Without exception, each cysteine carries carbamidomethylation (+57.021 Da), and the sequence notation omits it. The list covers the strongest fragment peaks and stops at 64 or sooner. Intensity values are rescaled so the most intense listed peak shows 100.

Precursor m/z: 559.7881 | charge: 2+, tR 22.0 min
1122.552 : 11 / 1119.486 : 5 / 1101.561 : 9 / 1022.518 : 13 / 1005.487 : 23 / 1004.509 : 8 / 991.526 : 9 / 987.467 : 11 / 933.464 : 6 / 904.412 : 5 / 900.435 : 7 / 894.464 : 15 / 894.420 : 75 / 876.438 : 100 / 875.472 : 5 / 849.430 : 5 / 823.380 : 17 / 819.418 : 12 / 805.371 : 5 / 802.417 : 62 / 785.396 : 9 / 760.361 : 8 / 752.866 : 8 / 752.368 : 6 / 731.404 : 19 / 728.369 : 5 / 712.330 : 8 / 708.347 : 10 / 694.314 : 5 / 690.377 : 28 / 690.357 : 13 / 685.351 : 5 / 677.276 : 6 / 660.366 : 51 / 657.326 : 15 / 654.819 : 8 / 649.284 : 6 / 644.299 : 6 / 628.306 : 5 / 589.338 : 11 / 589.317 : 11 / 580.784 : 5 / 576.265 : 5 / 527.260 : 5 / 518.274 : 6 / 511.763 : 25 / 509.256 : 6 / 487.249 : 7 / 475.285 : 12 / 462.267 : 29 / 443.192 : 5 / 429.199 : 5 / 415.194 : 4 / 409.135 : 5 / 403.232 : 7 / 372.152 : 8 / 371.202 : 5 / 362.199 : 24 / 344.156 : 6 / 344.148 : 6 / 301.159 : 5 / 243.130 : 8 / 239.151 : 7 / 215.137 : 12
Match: LEGEEVVTSR (99%)
PTMs: none
Chemical formula: C46H79N13O19
Calculated mass: 1117.5615 Da
Bonds covered: 5 of 9
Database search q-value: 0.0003
Protein: Vanillate demethylase oxygenase subunit A vanA (vanA, A0A0H3CAL1)
Observed mass: 1117.562 Da
Order taken from the database: E5-V6, V7-R10
Annotation:
215.137 a2
243.130 b2
429.199 b4
462.267 y4
690.377 y6
819.418 y7
876.438 y8
987.467 y9-H2O
1005.487 y9

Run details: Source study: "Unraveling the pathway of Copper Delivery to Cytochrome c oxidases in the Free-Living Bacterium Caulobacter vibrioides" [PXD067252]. Sample species: Caulobacter vibrioides NA1000. Sample details: strain: NA1000; material: whole cells. Digestion protease: trypsin. The mass spectrometer was timsTOF Pro.